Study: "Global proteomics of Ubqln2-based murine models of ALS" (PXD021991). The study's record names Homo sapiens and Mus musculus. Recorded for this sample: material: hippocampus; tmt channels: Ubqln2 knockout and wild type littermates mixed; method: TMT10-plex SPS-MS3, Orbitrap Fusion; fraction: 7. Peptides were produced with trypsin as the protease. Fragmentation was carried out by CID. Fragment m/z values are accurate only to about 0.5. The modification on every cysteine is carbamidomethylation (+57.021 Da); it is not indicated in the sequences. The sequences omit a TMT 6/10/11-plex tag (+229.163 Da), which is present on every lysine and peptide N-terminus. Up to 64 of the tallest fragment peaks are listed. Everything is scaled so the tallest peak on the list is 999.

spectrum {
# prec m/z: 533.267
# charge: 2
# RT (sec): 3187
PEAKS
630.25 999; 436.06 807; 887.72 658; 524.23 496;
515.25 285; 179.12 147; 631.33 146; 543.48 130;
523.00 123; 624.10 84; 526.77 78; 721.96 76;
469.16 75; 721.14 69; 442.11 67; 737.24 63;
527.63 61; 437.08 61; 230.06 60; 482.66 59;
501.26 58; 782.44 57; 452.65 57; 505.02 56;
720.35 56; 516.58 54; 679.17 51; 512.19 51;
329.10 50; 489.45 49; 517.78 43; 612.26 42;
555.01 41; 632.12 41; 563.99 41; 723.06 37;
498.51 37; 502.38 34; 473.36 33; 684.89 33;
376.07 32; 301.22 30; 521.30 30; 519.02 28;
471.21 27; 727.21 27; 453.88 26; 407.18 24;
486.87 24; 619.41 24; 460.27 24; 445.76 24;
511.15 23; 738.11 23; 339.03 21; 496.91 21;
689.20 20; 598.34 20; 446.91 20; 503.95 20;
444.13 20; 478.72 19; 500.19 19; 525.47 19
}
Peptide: LVTSPCC [secure, 98%]
Mods: only the fixed ones
Calculated mass: 1064.5197 Da
Explained intensity: 57%
Cleavages seen: 5 of 6
Measured neutral mass: 1064.519 Da
Cleavage: one end was not made by the enzyme
Order not shown by the fragments: L1-V2
Fragment ions:
b4: 630.25
y3: 436.06
precursor-H2O^2: 524.23
a3: 515.25
y1: 179.12
b4 13C: 631.33
b3: 543.48
y4: 523.00
y5: 624.10
b2: 442.11
y3 13C: 437.08
y4-H2O: 505.02
b4-H2O: 612.26
y2: 339.03